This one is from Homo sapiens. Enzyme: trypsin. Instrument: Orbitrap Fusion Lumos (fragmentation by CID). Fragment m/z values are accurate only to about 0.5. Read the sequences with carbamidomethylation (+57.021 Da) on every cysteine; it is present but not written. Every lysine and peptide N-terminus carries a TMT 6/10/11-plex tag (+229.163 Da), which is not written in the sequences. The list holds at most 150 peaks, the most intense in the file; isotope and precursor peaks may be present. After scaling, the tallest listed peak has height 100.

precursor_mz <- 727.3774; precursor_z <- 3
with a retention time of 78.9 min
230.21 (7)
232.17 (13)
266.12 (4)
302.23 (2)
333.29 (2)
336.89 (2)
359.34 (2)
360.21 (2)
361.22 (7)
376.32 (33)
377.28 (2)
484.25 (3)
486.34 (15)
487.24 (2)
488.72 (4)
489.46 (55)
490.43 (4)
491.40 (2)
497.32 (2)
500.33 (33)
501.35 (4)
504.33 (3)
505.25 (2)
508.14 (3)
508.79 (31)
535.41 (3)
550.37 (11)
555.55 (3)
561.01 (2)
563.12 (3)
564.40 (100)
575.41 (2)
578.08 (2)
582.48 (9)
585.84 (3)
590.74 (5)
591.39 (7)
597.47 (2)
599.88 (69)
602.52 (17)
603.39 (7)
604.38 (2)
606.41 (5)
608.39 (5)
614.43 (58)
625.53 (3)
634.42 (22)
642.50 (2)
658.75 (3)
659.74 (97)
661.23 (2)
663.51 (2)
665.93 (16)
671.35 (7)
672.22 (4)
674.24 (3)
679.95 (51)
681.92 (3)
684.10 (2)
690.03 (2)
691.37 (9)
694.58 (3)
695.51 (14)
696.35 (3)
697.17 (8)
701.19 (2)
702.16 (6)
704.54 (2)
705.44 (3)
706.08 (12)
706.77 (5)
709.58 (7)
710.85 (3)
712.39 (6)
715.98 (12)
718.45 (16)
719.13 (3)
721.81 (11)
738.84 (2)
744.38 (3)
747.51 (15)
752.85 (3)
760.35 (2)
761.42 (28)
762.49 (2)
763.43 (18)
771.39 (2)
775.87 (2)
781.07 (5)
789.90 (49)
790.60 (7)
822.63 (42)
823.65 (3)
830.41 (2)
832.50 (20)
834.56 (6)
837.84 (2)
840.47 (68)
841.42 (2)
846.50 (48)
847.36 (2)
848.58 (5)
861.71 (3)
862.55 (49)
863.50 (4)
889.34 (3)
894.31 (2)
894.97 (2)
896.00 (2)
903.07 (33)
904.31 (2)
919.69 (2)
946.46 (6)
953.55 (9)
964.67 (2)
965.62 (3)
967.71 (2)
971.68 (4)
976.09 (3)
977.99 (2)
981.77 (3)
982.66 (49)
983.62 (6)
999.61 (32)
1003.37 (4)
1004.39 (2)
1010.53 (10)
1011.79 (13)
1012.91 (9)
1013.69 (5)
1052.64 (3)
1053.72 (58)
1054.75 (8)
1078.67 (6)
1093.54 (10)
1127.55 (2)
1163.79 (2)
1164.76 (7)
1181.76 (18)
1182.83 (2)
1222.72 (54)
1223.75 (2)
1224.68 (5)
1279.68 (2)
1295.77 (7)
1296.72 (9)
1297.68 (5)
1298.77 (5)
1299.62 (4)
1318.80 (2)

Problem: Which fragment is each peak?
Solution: 376.32 [y1], 377.28 [y1 iso1], 486.34 [b2-H2O], 487.24 [b2-H2O iso1], 489.46 [y2], 490.43 [y2 iso1], 500.33 [b6 2+], 504.33 [b2], 564.40 [b7 2+], 599.88 [b8 2+], 602.52 [y3], 642.50 [y4-NH3], 659.74 [y4 or y9 2+], 679.95 [b9 2+], 709.58 [y10 2+], 721.81 [p-H2O 3+], 761.42 [b10 2+], 763.43 [b4], 789.90 [b11 2+ or y11 2+], 822.63 [y5], 823.65 [y5 iso1], 846.50 [b12 2+], 862.55 [b5], 863.50 [b5 iso1], 903.07 [b13 2+], 965.62 [y6-NH3], 982.66 [y6], 983.62 [y6 iso1], 999.61 [b6], 1053.72 [y7], 1054.75 [y7 iso1], 1181.76 [y8], 1182.83 [y8 iso1], 1318.80 [y9]

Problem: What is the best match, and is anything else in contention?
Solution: CNVCVHQACYGILK [very strong, 99%]

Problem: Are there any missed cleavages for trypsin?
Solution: None present.